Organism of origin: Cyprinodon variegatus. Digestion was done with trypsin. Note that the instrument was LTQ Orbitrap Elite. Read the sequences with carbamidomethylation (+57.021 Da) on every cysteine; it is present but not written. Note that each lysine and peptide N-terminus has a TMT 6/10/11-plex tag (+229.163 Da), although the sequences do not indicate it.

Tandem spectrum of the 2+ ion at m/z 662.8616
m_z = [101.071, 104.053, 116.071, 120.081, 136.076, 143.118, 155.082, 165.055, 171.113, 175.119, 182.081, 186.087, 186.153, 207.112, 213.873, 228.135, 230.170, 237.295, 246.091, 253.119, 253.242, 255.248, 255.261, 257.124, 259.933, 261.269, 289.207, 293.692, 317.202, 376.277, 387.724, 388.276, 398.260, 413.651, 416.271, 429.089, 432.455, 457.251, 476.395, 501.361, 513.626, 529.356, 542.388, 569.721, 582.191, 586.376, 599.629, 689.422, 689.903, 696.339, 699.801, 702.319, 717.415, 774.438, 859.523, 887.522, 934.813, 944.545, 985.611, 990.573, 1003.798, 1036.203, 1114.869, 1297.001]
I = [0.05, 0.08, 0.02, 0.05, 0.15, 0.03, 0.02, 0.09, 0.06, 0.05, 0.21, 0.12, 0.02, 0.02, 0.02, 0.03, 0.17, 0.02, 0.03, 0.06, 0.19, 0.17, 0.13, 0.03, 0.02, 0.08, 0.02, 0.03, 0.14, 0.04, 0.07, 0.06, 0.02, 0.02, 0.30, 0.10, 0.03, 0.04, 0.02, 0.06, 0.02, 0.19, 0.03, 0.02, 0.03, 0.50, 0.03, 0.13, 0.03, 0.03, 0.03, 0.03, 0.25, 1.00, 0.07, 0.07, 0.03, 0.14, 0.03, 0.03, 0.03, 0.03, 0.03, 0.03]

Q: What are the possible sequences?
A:
  SVIGMGIGAGAY, confident

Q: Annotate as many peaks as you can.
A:
| m/z | ion |
|---|---|
| 104.053 | Imm-M |
| 136.076 | Imm-Y |
| 143.118 | internal-IG-CO |
| 171.113 | internal-IG |
| 182.081 | y1+ |
| 186.087 | internal-GAG |
| 228.135 | internal-GIG |
| 230.170 | cleaved tag |
| 246.091 | internal-GMG |
| 253.119 | y2+ |
| 257.124 | internal-GAGA |
| 289.207 | a1+ |
| 317.202 | b1+ |
| 388.276 | a2+ |
| 398.260 | b2-H2O+ |
| 416.271 | b2+ |
| 501.361 | a3+ |
| 529.356 | b3+ |
| 586.376 | b4+ |
| 689.422 | a5+ |
| 717.415 | b5+ |
| 774.438 | b6+ |
| 859.523 | a7+ |
| 887.522 | b7+ |
| 944.545 | b8+ |

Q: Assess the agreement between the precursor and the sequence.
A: The mass error is +2.0 ppm, as the calculated m/z is 662.8603.